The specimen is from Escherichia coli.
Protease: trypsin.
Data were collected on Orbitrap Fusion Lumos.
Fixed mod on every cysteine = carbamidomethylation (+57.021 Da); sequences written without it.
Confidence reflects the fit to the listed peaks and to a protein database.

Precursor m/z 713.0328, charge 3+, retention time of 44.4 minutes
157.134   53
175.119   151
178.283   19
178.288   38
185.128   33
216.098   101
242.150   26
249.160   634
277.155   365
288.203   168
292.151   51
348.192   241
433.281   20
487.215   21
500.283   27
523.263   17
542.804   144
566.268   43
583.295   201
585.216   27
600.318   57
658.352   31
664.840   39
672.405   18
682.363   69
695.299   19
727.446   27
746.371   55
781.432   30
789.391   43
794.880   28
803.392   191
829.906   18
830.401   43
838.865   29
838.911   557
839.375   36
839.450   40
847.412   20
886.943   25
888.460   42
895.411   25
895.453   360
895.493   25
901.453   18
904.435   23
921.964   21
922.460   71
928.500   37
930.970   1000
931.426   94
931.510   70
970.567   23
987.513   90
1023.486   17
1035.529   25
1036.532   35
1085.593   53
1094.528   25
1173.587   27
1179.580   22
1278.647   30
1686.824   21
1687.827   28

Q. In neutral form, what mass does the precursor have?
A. First m/z − 1.00728, then × 3: 2136.077 Da.

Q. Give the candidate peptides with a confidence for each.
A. {"YLAIANYEDRFVVPSSHR": "99%"}

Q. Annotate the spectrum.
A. {"LA-CO internal": 157.134, "y1": 175.119, "LA internal": 185.128, "a2": 249.160, "b2": 277.155, "y5^2": 292.151, "b3": 348.192, "y9^2": 542.804, "y5-NH3": 566.268, "y5": 583.295, "y10^2": 600.318, "y11^2": 664.840, "y6": 682.363, "y12^2": 746.371, "y7": 781.432, "y13-NH3^2": 794.880, "y13^2": 803.392, "y14-H2O^2": 829.906, "y14-NH3^2": 830.401, "y14^2": 838.911, "y15-NH3^2": 886.943, "y15^2": 895.453, "y16-H2O^2": 921.964, "y16-NH3^2": 922.460, "y8": 928.500, "y16^2": 930.970, "y17^2": 987.513}

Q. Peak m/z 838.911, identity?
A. That's y14^2 at m/z 838.911, in other words the last 14 residues (ANYEDRFVVPSSHR), charge 2+.

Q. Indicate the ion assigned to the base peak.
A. At m/z 930.970 the ion is y16^2, which denotes the last 16 residues (AIANYEDRFVVPSSHR), charge 2+.

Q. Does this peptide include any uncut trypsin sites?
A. The enzyme failed to cut after R10, giving a count of 1.